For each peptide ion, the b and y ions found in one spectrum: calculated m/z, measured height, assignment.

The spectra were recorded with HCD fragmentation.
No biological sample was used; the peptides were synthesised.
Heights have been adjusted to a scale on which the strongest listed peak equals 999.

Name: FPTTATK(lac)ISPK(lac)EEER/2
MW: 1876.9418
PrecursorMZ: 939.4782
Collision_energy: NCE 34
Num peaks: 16
175.119 394 y1
245.128 204 b2
304.162 165 y2
346.176 113 b3
433.204 130 y3
447.224 47 b4
518.261 63 b5
562.247 73 y4
859.416 508 y6
946.448 999 y7
1059.532 717 y8
1259.648 407 y9
1360.695 500 y10
1431.733 301 y11
1532.780 269 y12
1633.828 225 y13

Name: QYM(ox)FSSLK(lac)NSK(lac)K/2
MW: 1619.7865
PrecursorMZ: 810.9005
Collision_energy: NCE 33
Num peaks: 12
147.113 455 y1
292.129 250 b2
347.229 493 y2
434.261 488 y3
439.165 180 b3
548.304 979 y4
748.420 734 y5
861.504 398 y6
948.536 890 y7
1035.568 999 y8
1182.636 851 y9
1329.672 350 y10

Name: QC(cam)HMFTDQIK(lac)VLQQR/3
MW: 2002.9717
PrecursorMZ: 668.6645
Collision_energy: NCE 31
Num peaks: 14
175.119 514 y1
303.178 203 y2
352.636 8 b5^2
422.256 118 y6^2
431.236 513 y3
478.798 129 y7^2
544.320 926 y4
557.196 6 b4
600.341 8 y9^2
643.389 881 y5
843.505 999 y6
938.464 21 y14^2
956.589 156 y7
1084.647 20 y8

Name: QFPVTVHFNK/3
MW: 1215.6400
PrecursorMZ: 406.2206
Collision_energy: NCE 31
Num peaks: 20
147.113 764 y1
204.616 4 y3^2
261.156 465 y2
273.145 492 y4^2
276.134 206 b2
322.679 72 y5^2
373.203 337 y6^2
408.224 508 y3
422.737 314 y7^2
471.264 897 y8^2
478.753 91 b8^2
535.775 57 b9^2
544.798 14 y9^2
545.283 884 y4
573.303 11 b5
644.352 211 y5
745.399 999 y6
844.468 390 y7
941.520 19 y8
956.499 12 b8

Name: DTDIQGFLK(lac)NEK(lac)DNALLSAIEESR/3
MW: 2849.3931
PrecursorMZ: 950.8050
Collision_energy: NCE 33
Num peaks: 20
175.119 300 y1
217.082 235 b2
262.151 217 y2
332.109 534 b3
391.194 178 y3
445.193 174 b4
520.236 274 y4
630.273 74 b6
633.320 283 y5
704.357 364 y6
777.341 106 b7
791.389 999 y7
890.425 63 b8
904.473 860 y8
1017.557 437 y9
1088.595 113 y10
1202.638 144 y11
1317.664 249 y12
1317.667 249 y22^2
1517.781 63 y13

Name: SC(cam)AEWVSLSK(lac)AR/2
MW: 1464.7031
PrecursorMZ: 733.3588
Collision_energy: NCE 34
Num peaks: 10
175.119 128 y1
246.156 41 y2
446.272 70 y3
533.304 190 y4
646.388 140 y5
733.420 999 y6
832.489 733 y7
1018.568 646 y8
1147.611 313 y9
1218.648 399 y10

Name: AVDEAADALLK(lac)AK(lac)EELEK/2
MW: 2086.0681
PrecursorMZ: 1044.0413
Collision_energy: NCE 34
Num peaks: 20
147.113 803 y1
171.113 464 b2
276.155 253 y2
286.140 861 b3
389.239 318 y3
415.182 324 b4
486.219 273 b5
518.282 434 y4
557.257 172 b6
647.325 440 y5
672.284 137 b7
743.321 269 b8
847.441 644 y6
856.405 151 b9
918.478 999 y7
1118.594 602 y8
1231.678 599 y9
1344.762 352 y10
1415.799 144 y11
1530.826 148 y12

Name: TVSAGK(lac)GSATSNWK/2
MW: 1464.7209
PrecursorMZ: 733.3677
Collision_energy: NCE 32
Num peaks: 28
147.113 89 y1
201.123 654 b2
288.155 204 b3
333.192 105 y2
359.193 63 b4
416.214 124 b5
447.235 85 y3
525.764 67 y9^2
534.267 222 y4
554.275 96 y10^2
589.794 17 y11^2
616.330 21 b6
633.310 29 y12^2
635.315 123 y5
660.315 5 b13^2
673.352 18 b7
682.844 3 y13^2
706.352 164 y6
760.384 7 b8
793.384 188 y7
831.421 7 b9
850.405 999 y8
932.468 3 b10
1050.521 160 y9
1107.543 372 y10
1133.543 3 b12
1178.580 132 y11
1265.612 489 y12

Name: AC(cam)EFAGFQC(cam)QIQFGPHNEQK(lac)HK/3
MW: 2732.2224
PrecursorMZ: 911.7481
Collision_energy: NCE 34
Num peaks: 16
147.113 323 y1
284.172 407 y2
484.288 245 y3
496.749 68 y7^2
573.786 149 y9^2
612.346 166 y4
647.320 147 y10^2
741.389 149 y5
767.892 118 y12^2
855.432 317 y6
1078.010 164 y17^2
1089.544 503 y8
1146.565 999 y9
1293.633 649 y10
1421.692 342 y11
1534.776 210 y12

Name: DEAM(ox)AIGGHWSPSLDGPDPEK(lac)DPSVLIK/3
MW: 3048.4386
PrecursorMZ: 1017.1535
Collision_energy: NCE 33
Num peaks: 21
147.113 443 y1
245.077 331 b2
260.197 188 y2
316.114 325 b3
373.281 370 y3
463.149 139 b4
472.349 109 y4
534.186 201 b5
599.340 688 y10^2
656.434 999 y6
771.461 210 y7
898.372 176 b9
971.577 354 y8
1084.452 119 b10
1100.620 148 y9
1171.484 360 b11
1197.672 952 y10
1312.699 117 y11
1466.774 141 y13
1581.801 151 y14
1583.679 113 b15

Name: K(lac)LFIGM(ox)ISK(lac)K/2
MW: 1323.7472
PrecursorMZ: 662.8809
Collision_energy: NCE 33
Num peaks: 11
147.113 216 y1
314.207 748 b2
347.229 257 y2
434.261 355 y3
461.276 999 b3
547.345 178 y4
694.380 69 y5
751.402 789 y6
864.486 398 y7
1011.554 941 y8
1124.638 196 y9

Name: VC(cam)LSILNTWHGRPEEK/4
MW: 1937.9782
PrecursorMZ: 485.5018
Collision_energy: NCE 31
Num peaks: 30
147.113 999 y1
220.122 16 y5^3
239.129 3 y6^3
260.106 444 b2
276.155 78 y2
329.680 34 y5^2
346.842 15 y8^3
373.190 169 b3
380.525 29 y9^3
405.198 6 y3
426.720 135 y7^2
456.234 99 y11^3
460.222 60 b4
502.251 60 y4
519.759 162 y8^2
570.283 153 y9^2
612.813 73 b10^2
627.305 582 y10^2
658.352 89 y5
683.847 543 y11^2
715.373 160 y6
719.375 12 b12^2
783.905 475 y13^2
840.447 121 y14^2
852.432 211 y7
1038.512 88 y8
1087.560 43 b9
1139.559 40 y9
1253.602 34 y10
1366.686 3 y11